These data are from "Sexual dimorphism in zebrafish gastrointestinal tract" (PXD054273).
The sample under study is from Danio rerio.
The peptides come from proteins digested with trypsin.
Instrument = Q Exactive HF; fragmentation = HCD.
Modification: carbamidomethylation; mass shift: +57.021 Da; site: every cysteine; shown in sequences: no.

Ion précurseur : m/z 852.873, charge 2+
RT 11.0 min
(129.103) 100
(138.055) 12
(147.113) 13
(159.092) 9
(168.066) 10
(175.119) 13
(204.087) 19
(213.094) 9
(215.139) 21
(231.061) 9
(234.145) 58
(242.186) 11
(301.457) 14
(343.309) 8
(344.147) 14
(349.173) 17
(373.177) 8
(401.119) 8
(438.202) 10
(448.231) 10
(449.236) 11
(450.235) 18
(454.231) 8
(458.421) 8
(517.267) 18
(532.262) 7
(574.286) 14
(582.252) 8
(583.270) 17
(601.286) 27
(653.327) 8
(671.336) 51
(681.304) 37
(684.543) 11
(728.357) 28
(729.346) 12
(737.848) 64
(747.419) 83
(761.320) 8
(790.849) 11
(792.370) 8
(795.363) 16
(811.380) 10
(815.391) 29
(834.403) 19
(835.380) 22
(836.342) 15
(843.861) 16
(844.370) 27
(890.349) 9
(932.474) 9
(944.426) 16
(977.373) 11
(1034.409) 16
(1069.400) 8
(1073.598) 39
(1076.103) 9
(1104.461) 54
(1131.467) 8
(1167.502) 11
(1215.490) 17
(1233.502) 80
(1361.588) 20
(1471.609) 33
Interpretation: DDLKECESGPPQDSK - 0.99
Mods: only the fixed ones
Formula: C68H109N19O30S
Calculated mass: 1703.7308 Da
Matched intensity: 65%
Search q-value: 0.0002
Order not fixed by the main ion series: P11-Q12
Fragment assignments:
- y_1, 147.11
- y_2, 234.15
- y_3, 349.17
- y_5, 574.29
- y_6, 671.34
- y_7, 728.36
- y_8, 815.39
- y_9, 944.43
- y_10, 1104.46
- y_11, 1233.50
- y_12, 1361.59
- y_12++, 681.30
- y_13++, 737.85
- y_14++, 795.36
- b_2, 231.06
- b_3, 344.15
- b_5, 601.29
- b_6, 761.32
- b_7, 890.35
- b_8, 977.37
- b_9, 1034.41
- b_10, 1131.47
- b_13, 1471.61
- y_1-H2O, 129.10
- y_6-H2O, 653.33
- y_11-H2O, 1215.49
- y_13-NH3++, 729.35
- b_4-H2O, 454.23
- b_5-H2O, 583.27
- prec-H2O++, 843.86
- prec-NH3++, 844.37
- int. LK, 242.19
- int. PPQD, 438.20